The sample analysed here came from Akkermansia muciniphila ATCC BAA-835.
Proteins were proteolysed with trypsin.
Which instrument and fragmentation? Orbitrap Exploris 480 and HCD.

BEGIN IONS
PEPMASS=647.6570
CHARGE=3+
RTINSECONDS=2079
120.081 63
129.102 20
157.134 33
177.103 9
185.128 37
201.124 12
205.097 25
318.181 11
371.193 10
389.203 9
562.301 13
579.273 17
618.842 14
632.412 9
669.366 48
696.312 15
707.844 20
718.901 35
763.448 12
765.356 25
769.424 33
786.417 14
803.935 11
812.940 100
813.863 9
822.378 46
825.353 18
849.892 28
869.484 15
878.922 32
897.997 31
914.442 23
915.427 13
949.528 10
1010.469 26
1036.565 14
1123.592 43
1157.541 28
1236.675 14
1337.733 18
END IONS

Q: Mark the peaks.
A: 696.312 = y6, 825.353 = y7 +E, 1010.469 = y9 +GK, 1157.541 = y10 +F, 579.273 = y10++, 707.844 = y13++ +GSI, 765.356 = y14++ +D, 822.378 = y15++ +N, 878.922 = y16++ +L, 914.442 = y17++ +A, 185.128 = b2 +LA, 813.863 = y15-NH3++, 157.134 = a2, 201.124 = internal SI, 120.081 = Imm-F

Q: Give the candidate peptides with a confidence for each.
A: LALNDGSIFGKEGEGFMR
Confidence in the match: 0.99
Probable second peptide in the scan: FGISTVTISSWMKASKAK [z=3] - 205.097 = b2, 318.181 = b3, 632.412 = y6, 763.448 = y7, 949.528 = y8, 1036.565 = y9, 1123.592 = y10, 1236.675 = y11, 1337.733 = y12